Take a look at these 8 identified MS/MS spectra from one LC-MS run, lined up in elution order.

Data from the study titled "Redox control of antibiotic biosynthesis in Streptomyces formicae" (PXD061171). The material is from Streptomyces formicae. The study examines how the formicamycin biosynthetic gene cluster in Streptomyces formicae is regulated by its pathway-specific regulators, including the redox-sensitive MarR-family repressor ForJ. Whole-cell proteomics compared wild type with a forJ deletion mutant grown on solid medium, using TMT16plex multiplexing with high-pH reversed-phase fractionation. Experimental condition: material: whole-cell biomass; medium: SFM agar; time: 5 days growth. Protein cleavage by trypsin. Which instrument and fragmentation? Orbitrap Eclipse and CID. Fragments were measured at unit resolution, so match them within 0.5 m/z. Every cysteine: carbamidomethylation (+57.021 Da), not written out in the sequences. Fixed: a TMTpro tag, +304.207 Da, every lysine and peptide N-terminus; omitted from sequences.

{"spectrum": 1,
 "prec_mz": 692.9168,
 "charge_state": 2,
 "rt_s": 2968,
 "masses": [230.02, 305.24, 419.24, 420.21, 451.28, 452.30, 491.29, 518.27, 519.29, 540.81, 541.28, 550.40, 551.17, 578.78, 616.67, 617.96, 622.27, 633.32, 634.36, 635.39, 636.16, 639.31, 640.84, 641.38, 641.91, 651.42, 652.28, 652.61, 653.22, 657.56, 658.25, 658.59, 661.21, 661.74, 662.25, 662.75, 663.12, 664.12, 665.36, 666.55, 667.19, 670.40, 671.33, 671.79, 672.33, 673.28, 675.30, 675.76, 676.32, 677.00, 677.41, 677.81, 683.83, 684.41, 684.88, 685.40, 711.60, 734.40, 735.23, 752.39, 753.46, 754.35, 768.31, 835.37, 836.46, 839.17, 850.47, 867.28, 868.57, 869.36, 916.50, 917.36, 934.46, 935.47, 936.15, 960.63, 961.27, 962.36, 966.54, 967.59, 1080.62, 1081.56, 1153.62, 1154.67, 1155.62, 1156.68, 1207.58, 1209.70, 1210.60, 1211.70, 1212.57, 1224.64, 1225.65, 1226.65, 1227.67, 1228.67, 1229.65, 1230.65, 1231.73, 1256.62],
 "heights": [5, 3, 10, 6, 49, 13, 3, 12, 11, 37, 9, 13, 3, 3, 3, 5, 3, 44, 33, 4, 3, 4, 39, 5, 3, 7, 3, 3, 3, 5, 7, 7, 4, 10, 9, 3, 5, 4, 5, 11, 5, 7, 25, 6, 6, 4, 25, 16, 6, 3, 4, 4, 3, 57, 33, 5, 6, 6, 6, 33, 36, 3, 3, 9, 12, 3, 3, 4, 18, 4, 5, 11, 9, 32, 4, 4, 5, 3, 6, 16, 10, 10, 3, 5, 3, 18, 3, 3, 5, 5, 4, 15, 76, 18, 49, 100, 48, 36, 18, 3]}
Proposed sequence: NVDTTVK (prob. 99%)
Mods: only the fixed ones
Theoretical neutral mass: 1383.8219 Da
Source protein: Membrane protein insertase YidC (KY5_4060c, A0A291QBY2)
Position in protein: 201-207
Labelled peaks:
mz,ion
419.24,b1
451.28,y1
452.30,y1 13C
518.27,b2
550.40,y2
633.32,b3
651.42,y3
652.28,y3 13C
684.88,parent-NH3++
752.39,y4
835.37,b5
850.47,y5-NH3
916.50,b6-H2O
917.36,b6-NH3
934.46,b6
966.54,y6

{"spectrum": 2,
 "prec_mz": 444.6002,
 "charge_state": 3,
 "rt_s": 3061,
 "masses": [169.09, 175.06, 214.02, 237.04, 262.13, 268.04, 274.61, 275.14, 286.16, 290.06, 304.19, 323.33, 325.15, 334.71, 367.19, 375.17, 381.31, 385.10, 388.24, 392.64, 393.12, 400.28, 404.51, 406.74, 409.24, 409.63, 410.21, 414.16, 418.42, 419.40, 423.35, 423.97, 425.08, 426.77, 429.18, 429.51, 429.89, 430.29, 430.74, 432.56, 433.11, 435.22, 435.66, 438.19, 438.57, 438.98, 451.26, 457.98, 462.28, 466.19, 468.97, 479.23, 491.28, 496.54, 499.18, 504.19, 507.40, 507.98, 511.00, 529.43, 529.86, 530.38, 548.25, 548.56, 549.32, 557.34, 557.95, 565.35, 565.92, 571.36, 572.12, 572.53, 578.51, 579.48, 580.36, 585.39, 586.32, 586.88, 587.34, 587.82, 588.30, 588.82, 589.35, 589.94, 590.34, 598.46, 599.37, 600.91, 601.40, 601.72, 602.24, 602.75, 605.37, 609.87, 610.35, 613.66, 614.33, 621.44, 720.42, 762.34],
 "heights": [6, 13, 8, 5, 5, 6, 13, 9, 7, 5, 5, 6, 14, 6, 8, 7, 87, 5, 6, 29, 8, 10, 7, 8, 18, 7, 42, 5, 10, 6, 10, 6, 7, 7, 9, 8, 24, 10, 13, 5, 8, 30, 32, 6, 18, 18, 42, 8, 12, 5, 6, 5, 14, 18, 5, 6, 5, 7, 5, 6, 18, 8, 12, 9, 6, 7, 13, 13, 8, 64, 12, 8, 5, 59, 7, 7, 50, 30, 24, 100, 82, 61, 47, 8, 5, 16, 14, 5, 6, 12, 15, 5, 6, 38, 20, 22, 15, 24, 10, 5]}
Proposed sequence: WNRPVTVR (prob. 99%)
Mods: only the fixed ones
Theoretical neutral mass: 1330.7794 Da
Labelled peaks:
mz,ion
175.06,y1
375.17,y3
381.31,b3++
429.89,b4++
491.28,b1
529.86,b6++
571.36,y5
579.48,b7++
588.30,b2-NH3
605.37,b2

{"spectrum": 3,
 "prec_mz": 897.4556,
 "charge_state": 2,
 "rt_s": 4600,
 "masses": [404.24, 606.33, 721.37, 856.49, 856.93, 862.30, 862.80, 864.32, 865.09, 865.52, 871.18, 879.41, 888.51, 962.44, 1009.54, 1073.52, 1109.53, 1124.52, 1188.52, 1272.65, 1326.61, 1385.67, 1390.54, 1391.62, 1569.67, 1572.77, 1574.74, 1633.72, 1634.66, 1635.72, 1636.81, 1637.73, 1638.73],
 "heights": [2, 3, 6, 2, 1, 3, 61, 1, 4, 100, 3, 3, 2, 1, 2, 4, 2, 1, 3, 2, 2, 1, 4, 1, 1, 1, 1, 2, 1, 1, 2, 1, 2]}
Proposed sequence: VSDDQLFYLM[Oxidation]SR (prob. 90%)
Mods: oxidation on M10
Theoretical neutral mass: 1792.8990 Da
Source protein: Iron-sulfur cluster assembly protein SufB (KY5_1846c, A0A291Q605)
Position in protein: 419-430
Labelled peaks:
mz,ion
404.24,b1
606.33,b3
721.37,b4
888.51,parent-H2O++
962.44,b6
1073.52,y8
1109.53,b7
1188.52,y9
1272.65,b8
1385.67,b9
1390.54,y11
1391.62,y11 13C

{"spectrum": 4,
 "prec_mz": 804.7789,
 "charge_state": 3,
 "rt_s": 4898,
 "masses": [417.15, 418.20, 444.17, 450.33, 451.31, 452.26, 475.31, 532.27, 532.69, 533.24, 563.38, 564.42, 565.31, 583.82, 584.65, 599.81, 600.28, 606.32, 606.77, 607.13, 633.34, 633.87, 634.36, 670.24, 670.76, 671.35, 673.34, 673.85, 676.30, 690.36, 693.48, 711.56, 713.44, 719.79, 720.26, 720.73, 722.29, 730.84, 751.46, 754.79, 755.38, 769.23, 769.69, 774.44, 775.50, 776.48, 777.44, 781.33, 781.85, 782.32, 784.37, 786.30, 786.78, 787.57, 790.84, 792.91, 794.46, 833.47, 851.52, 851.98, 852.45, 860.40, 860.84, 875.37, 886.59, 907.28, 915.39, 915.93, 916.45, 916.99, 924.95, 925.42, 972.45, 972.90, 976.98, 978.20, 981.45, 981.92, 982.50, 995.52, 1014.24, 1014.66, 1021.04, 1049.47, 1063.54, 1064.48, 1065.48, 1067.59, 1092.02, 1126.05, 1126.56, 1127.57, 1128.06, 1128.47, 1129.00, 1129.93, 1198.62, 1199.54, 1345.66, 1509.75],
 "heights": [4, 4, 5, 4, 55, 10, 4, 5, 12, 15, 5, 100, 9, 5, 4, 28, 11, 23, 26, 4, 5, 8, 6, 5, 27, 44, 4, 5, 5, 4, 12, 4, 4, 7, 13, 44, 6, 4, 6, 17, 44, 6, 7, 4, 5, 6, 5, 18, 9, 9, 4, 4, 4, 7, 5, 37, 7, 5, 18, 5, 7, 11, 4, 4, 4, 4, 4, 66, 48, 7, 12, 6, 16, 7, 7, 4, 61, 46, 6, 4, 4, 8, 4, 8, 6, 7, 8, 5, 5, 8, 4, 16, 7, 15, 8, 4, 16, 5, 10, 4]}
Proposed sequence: IGPENAQLAFDTGTEIK (prob. 99%)
Mods: only the fixed ones
Theoretical neutral mass: 2411.3193 Da
Source protein: Enoyl-CoA hydratase [isoleucine degradation] (KY5_7098, A0A291QKS7)
Position in protein: 77-93
Labelled peaks:
mz,ion
418.20,b1
451.31,y1
452.26,y1 13C
475.31,b2
564.42,y2
565.31,y2 13C
599.81,b9++
693.48,y3
730.84,b11++
776.48,y4-H2O
781.33,b12++
794.46,y4
833.47,y5-H2O
851.52,y5
860.40,b14++
886.59,b6
915.93,b15-H2O++
924.95,b15++
972.45,b16-H2O++
981.45,b16++
1014.66,b7
1067.59,y7
1127.57,b8
1198.62,b9
1199.54,b9 13C
1345.66,b10

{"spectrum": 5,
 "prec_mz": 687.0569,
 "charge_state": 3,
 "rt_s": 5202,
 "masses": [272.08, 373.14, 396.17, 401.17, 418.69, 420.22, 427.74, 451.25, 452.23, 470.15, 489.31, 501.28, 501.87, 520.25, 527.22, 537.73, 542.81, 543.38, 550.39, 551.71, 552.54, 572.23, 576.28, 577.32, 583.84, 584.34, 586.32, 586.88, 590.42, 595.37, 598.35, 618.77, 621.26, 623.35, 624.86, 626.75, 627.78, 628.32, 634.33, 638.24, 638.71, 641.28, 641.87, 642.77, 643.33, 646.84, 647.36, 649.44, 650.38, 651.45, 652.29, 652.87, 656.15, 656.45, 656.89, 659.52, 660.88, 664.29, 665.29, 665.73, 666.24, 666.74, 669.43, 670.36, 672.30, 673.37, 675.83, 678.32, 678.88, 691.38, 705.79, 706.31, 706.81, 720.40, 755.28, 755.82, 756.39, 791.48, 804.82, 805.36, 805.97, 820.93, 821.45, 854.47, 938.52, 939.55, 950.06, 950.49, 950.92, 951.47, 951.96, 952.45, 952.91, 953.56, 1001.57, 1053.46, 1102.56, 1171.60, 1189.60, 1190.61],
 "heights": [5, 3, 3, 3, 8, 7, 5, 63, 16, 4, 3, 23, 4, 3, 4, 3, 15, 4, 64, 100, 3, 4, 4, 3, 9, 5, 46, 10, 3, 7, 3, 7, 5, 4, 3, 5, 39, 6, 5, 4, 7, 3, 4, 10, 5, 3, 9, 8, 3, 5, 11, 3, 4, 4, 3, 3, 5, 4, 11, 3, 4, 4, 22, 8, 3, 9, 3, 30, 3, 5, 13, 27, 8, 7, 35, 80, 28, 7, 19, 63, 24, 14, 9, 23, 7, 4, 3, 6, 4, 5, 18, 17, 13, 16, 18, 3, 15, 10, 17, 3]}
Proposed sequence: TGSAVAFDLDEVVK (prob. 90%)
Mods: only the fixed ones
Theoretical neutral mass: 2058.1494 Da
Labelled peaks:
mz,ion
451.25,y1
452.23,y1 13C
550.39,y2 or b3
583.84,b9++
621.26,b4
649.44,y3
650.38,y3 13C
706.31,b11++
720.40,b5
755.28,y11++ or b12++
791.48,b6
805.36,b13++
938.52,b7
939.55,b7 13C
1053.46,b8

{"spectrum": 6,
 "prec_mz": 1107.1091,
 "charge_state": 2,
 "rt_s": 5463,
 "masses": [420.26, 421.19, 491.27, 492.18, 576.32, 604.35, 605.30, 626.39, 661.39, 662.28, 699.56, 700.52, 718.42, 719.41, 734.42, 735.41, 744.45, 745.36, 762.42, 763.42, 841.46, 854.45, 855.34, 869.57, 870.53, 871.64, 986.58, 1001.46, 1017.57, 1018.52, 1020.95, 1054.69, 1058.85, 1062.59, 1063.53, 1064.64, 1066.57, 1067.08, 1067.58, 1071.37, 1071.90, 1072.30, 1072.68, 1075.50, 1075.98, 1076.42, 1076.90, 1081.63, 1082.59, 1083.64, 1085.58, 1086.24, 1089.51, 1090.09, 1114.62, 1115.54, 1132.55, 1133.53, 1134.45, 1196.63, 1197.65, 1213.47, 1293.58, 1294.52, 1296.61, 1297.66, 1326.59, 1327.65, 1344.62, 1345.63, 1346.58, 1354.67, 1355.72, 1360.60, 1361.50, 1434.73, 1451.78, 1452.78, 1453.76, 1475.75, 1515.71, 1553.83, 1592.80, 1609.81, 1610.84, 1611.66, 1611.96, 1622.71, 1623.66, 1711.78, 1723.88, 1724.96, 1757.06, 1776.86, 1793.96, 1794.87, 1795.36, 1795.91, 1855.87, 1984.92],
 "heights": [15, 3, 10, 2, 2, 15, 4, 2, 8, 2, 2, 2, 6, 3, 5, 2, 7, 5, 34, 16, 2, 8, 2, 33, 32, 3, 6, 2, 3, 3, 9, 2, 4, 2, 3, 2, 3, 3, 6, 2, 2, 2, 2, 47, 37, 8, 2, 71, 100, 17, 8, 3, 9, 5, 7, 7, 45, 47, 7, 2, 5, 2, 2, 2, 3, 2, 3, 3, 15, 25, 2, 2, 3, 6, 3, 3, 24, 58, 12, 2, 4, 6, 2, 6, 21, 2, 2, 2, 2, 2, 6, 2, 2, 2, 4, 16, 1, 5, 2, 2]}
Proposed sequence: DALGTPGTDPDGILQVALR (prob. 99%)
Mods: only the fixed ones
Theoretical neutral mass: 2212.2024 Da
Source protein: Delta-aminolevulinic acid dehydratase (KY5_4543, A0A291QCY3)
Position in protein: 92-110
Labelled peaks:
mz,ion
420.26,b1
421.19,b1 13C
491.27,b2
492.18,b2 13C
576.32,a3
604.35,b3
605.30,b3 13C
661.39,b4
662.28,b4 13C
734.42,a5
744.45,b5-H2O
762.42,b5
763.42,b5 13C
841.46,b6-H2O
869.57,y8
1017.57,b8
1063.53,y10-H2O
1081.63,y10
1114.62,b9-H2O
1115.54,b9-NH3
1132.55,b9
1196.63,y11
1326.59,b11-H2O
1327.65,b11-NH3
1344.62,b11
1354.67,y13
1434.73,y14-NH3
1451.78,y14
1592.80,y16-NH3
1610.84,b14-NH3
1611.66,b14-NH3 13C
1776.86,y18-NH3
1793.96,y18

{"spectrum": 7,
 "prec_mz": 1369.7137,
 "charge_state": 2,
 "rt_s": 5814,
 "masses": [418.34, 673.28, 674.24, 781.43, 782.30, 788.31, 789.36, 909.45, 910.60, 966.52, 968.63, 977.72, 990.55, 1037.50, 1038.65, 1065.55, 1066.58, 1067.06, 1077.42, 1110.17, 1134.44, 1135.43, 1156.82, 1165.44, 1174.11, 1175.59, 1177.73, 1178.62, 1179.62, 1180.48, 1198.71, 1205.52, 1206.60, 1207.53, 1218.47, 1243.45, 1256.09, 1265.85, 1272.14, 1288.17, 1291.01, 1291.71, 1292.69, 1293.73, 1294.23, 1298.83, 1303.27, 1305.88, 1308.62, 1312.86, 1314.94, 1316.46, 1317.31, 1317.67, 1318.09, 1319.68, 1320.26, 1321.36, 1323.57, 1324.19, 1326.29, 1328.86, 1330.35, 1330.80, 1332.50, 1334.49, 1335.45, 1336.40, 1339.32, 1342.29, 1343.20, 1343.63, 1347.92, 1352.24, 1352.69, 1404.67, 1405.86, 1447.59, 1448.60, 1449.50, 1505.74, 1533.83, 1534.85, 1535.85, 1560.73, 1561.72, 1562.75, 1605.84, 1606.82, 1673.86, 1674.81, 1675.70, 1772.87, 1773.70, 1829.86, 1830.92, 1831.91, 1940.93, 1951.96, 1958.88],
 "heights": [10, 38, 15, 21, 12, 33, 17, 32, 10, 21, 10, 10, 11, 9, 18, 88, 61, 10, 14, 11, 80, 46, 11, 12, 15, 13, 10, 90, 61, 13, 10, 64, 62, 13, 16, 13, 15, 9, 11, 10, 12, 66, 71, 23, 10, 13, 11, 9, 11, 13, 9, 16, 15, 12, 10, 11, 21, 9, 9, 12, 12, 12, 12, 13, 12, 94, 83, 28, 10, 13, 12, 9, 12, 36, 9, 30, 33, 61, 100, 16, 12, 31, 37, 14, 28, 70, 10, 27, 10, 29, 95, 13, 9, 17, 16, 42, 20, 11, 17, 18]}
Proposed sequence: LSFEQGVLILEAGSSDDAQAVER (prob. 99%)
Mods: only the fixed ones
Theoretical neutral mass: 2737.4095 Da
Labelled peaks:
mz,ion
418.34,b1
673.28,y6
674.24,y6 13C
781.43,b4
782.30,b4 13C
788.31,y7
789.36,y7 13C
909.45,b5
910.60,b5 13C
966.52,b6
1037.50,a7
1065.55,b7
1066.58,b7 13C
1077.42,y10
1134.44,y11
1135.43,y11 13C
1178.62,b8
1179.62,b8 13C
1205.52,y12
1291.71,b9
1334.49,y13
1335.45,y13 13C
1404.67,b10
1405.86,b10 13C
1447.59,y14
1533.83,b11
1534.85,b11 13C
1560.73,y15
1673.86,y16
1772.87,y17
1829.86,y18
1940.93,y19-NH3

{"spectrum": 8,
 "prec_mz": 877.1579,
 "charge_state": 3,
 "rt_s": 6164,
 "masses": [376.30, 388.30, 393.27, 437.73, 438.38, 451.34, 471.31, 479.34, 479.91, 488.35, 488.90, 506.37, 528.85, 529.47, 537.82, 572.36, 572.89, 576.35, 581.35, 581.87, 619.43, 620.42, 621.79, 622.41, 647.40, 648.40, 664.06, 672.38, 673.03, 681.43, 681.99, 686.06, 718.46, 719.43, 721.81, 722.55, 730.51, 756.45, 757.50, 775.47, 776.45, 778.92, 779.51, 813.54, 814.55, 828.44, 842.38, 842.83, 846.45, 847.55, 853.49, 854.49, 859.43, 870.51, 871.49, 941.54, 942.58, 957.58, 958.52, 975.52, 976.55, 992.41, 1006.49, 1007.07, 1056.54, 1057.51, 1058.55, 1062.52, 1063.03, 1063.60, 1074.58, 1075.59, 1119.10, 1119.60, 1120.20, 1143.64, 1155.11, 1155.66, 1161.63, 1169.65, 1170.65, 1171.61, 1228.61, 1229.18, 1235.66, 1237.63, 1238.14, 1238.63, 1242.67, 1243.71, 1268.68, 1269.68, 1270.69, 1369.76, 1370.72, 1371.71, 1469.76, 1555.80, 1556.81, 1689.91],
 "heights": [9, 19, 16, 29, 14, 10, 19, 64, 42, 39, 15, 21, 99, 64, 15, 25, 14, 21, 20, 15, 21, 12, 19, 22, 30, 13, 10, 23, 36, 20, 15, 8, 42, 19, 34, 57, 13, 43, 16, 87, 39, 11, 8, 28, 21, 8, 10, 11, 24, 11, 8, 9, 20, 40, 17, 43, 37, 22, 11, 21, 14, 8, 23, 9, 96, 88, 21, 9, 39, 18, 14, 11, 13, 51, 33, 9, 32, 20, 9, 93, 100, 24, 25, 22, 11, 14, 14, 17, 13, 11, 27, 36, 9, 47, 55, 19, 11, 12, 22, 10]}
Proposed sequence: AAEAAGVTVSVTVLDAGGHLLAFR (prob. 99%)
Mods: only the fixed ones
Theoretical neutral mass: 2628.4560 Da
Source protein: PduO (KY5_4025c, A0A291QC52)
Position in protein: 25-48
Labelled peaks:
mz,ion
376.30,b1
393.27,y3
471.31,y9++
488.35,y4-H2O
506.37,y4
528.85,y10++
576.35,b3
619.43,y5
647.40,b4
648.40,b4 13C
672.38,b12-H2O++
681.43,b12++
718.46,b5
719.43,b5 13C
756.45,y6
757.50,y6 13C
775.47,b6
776.45,b6 13C
813.54,y7
828.44,y16++
853.49,y8-NH3
870.51,y8
871.49,y8 13C
941.54,y9
957.58,b8-H2O
958.52,b8-H2O 13C
975.52,b8
976.55,b8 13C
992.41,y20++
1056.54,y10
1063.03,b20++
1074.58,b9
1075.59,b9 13C
1119.60,b21++
1143.64,b10-H2O
1155.11,b22++
1161.63,b10
1169.65,y11
1242.67,b11-H2O
1243.71,b11-H2O 13C
1268.68,y12
1369.76,y13
1555.80,y15